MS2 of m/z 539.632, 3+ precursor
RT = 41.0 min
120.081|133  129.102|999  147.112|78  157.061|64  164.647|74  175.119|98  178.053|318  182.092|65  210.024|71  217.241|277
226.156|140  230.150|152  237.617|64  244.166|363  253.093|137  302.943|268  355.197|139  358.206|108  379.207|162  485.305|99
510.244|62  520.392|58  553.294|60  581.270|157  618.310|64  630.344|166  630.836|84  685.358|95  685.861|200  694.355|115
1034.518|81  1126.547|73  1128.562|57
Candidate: TKQPKEC[Carbamidomethyl]FLIQPK, probability 99%
Modified residues: carbamidomethylation on C7 | Elemental formula: C73H121N19O20S | Share of listed intensity explained: 55% | Backbone bonds with an ion: 7 of 12
Peak labels:
  120.08 imm(F)
  129.10 y1-H2O
  147.11 y1
  226.16 y2-H2O
  230.15 b2
  244.17 y2
  355.20 y3-NH3
  358.21 b3
  485.31 y4
  510.24 b8++
  630.34 y10++
  685.36 y11-H2O++
  685.86 y11-NH3++
  1034.52 y8

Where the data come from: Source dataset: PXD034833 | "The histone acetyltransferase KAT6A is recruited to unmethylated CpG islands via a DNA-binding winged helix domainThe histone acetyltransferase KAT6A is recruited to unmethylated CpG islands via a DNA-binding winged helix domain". Sampled organism(s): Homo sapiens. Experimental condition: strain: HEK293; material: cells; extract: FLAG immunoprecipitation. Cleavage enzyme: trypsin. Mass spectrometer Q Exactive HF, fragmentation HCD.